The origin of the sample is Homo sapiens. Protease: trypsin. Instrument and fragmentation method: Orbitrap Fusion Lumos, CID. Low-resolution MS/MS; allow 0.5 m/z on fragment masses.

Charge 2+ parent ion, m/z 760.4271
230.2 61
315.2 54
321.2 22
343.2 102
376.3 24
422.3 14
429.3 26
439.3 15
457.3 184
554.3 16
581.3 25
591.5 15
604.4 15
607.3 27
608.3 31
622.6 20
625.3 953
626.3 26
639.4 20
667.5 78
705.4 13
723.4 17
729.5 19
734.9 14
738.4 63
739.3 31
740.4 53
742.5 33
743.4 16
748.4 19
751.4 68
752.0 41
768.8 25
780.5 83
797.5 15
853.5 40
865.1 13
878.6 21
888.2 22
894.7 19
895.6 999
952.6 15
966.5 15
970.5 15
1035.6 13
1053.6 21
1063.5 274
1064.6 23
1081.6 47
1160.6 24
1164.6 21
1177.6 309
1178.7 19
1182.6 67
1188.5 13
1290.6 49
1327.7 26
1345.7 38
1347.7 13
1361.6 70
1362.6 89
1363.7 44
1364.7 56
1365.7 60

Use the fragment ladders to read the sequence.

Precursor neutral mass is 1518.840 Da (m/z 760.4271, charge state 2+).

Take water plus a proton (19.018) as the start and read the y series from the C-terminus:
y? 625.3: +606.3 = a gap of unknown composition
y? 740.4: +115.1 = D
y? 853.5: +113.1 = L/I
y? 1063.5: +210.0 = possibly L/I + P (order not shown)
y? 1177.6: +114.1 = N
Gap from the last y ion to MH+: 342.2 = L/I with the terminal +229.16

The b series goes from the N-terminus, and its starting value is a proton (1.007):
b1 343.2: +342.2 = L/I with the terminal +229.16
b2 457.3: +114.1 = N
b3 554.3: +97.0 = P
b4 667.5: +113.2 = L/I
b5 780.5: +113.0 = L/I
b6 895.6: +115.1 = D
b7 1081.6: +186.0 = W
b8 1182.6: +101.0 = T
b9 1345.7: +163.1 = Y
Gap between the last b ion and the whole peptide (MH+, less water): 156.1 = R

The spectrum matches [TMT6plex]-INPLLDWTYR, whose calculated mass is 1518.840 Da. The masses do not tell L from I, so that choice is not read from the ladders.

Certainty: near certain
Identified fragments: 315.2 -> a1, 321.2 -> y2-NH3, 343.2 -> b1, 429.3 -> a2, 457.3 -> b2, 554.3 -> b3, 607.3 -> y4-H2O, 608.3 -> y4-NH3, 625.3 -> y4, 626.3 -> y4 isotope, 639.4 -> a4, 667.5 -> b4, 740.4 -> y5, 751.4 -> prec-H2O++, 780.5 -> b5, 853.5 -> y6, 878.6 -> b6-NH3, 895.6 -> b6, 1053.6 -> a7, 1063.5 -> y8, 1081.6 -> b7, 1160.6 -> y9-NH3, 1164.6 -> b8-H2O, 1177.6 -> y9, 1178.7 -> y9 isotope, 1182.6 -> b8, 1327.7 -> b9-H2O, 1345.7 -> b9